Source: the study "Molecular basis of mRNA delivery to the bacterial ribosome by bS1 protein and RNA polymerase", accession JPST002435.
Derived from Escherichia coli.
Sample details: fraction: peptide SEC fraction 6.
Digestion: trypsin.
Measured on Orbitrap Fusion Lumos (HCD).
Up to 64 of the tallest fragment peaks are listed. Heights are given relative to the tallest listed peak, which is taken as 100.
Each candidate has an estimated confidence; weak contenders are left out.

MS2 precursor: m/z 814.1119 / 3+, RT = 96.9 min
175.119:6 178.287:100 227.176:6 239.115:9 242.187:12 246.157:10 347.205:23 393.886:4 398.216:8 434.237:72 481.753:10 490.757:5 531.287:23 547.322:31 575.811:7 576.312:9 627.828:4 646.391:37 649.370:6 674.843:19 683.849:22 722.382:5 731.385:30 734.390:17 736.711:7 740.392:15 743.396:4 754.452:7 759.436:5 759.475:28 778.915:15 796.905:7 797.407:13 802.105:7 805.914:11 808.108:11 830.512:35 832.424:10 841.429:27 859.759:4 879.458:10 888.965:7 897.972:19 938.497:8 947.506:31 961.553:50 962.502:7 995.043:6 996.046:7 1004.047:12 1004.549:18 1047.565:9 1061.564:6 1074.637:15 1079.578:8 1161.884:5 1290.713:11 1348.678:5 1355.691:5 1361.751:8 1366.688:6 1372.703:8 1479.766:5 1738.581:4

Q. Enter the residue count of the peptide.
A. Residue count: 23.

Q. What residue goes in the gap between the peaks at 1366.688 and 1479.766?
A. The residue mass of leucine or isoleucine (L/I) is 113.084, which matches the gap of 113.078.

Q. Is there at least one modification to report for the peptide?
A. No, there is none to report.

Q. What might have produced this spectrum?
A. HTPTVLTETVADTLMALVLSTAR (99%)

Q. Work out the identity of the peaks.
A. 434.24 y4+, 961.55 y9+, 646.39 y6+, 830.51 y8+, 947.51 b18++, 547.32 y5+, 731.39 b14-H2O++, 759.48 y7+, 841.43 b16++, 531.29 b10-H2O++, 347.21 y3+, 683.85 b13++, 674.84 b13-H2O++, 897.97 b17++, 1004.55 b19++ isotope, 1074.64 y10+, 740.39 b14++, 797.41 b15-H2O++ isotope, 1004.05 b19++, 1290.71 y12+, 808.11 parent-H2O+++, 805.91 b15++, 879.46 b8+, 246.16 y2+, 481.75 b9-H2O++, 832.42 b16-H2O++, 1047.57 b20++, 239.12 b2+, 576.31 b11++ isotope, 1361.75 y13+, 938.50 b18-H2O++, 1079.58 b10+, 575.81 b11++, 888.97 b17-H2O++, 796.91 b15-H2O++, 962.50 b9-H2O+, 175.12 y1+, 995.04 b19-H2O++, 649.37 b6+, 1061.56 b10-H2O+, 1366.69 b13+, 1479.77 b14+, 1348.68 b13-H2O+, 490.76 b9++

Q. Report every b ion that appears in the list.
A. b2, b6, b8, b9, b10, b11, b13, b14, b15, b16, b17, b18, b19 and b20.

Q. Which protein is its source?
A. Glyoxylate/hydroxypyruvate reductase B (tkrA, P58220), residues 94 to 116.

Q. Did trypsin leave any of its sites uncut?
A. Missed cleavages: none.

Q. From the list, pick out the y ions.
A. y1, y2, y3, y4, y5, y6, y7, y8, y9, y10, y12 and y13.